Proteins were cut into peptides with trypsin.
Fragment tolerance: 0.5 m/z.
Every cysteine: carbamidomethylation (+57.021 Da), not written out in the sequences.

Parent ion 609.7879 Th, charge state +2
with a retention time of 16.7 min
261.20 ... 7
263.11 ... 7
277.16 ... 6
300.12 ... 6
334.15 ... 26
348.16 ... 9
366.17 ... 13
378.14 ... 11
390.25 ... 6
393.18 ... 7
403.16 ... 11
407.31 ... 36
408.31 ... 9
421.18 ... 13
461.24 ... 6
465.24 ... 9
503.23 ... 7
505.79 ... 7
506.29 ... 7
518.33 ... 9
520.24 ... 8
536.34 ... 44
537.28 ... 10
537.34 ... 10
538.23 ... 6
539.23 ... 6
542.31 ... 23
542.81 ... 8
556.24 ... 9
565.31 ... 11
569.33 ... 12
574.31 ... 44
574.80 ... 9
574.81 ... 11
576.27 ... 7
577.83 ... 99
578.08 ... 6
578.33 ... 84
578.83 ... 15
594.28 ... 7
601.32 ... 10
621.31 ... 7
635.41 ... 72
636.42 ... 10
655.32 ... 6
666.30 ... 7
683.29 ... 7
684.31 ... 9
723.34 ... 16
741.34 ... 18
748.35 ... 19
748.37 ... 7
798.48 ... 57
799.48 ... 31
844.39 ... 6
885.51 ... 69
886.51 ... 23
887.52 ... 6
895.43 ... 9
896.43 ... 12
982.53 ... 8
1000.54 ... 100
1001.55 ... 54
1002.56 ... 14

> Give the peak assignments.
407.31 [y3], 536.34 [y4], 635.41 [y5], 798.48 [y6], 885.51 [y7], 1000.54 [y8], 574.31 [y9²⁺], 334.15 [b3], 421.18 [b4], 683.29 [b6], 390.25 [y3-NH3], 518.33 [y4-H2O], 982.53 [y8-H2O], 403.16 [b4-H2O], 666.30 [b6-NH3], 393.18 [a4], 556.24 [a5], 655.32 [a6], 408.31 [y3+i], 537.28 [y4+i], 636.42 [y5+i], 799.48 [y6+i], 886.51 [y7+i], 1001.55 [y8+i]

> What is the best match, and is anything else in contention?
AM[+15.9949]DSYVEFIK
Est. probability: 0.99
Alternative assignments: n/a

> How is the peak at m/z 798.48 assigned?
Ion y6 is the peak at m/z 798.48: the last 6 residues (YVEFIK), charge 1+.